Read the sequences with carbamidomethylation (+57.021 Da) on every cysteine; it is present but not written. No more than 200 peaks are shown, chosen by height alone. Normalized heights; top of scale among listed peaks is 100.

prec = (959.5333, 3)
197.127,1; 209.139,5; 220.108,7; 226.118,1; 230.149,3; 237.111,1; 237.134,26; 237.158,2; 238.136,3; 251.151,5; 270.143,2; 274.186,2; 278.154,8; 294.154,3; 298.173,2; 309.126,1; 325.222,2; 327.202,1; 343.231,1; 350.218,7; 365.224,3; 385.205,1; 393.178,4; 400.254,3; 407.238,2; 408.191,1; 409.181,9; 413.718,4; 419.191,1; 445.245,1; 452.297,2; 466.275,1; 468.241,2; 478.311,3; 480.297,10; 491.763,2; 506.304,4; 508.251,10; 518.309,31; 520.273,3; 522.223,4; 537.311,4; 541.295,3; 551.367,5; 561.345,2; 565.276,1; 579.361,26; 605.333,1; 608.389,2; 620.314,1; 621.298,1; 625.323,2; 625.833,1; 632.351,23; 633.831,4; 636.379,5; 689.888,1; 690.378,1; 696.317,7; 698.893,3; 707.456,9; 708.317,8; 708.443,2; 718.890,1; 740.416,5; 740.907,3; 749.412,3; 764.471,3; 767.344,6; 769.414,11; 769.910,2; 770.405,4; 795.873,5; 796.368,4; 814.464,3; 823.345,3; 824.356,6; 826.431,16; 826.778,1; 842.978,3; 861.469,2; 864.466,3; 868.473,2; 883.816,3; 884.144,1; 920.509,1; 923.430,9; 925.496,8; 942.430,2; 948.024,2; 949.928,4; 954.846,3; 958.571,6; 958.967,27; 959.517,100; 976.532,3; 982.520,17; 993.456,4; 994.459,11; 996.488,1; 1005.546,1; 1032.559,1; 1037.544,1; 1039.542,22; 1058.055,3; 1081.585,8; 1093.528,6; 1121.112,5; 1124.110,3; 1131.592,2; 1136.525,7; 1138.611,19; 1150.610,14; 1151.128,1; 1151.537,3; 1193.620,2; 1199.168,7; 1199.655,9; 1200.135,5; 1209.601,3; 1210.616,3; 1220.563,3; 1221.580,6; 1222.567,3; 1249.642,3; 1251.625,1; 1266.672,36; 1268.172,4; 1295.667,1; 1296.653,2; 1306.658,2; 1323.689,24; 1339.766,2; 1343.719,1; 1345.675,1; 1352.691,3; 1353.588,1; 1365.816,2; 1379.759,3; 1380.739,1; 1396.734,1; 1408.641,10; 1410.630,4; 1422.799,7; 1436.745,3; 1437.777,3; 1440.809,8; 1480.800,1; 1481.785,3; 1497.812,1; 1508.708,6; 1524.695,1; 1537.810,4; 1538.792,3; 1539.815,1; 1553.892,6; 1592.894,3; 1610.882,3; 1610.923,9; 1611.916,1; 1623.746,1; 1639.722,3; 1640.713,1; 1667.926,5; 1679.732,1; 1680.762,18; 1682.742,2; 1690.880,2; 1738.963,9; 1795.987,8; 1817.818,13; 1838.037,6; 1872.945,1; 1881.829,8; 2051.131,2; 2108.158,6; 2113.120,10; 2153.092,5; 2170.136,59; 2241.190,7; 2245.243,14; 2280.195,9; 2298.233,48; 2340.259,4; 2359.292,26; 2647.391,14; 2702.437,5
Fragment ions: no assignments
Assignment: none found
Observed mass: 2875.578 Da

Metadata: Origin (species): Nematostella vectensis. Cleaved with trypsin. Spectra were acquired on Q Exactive. Note that fragments of known charge are reported as if singly charged.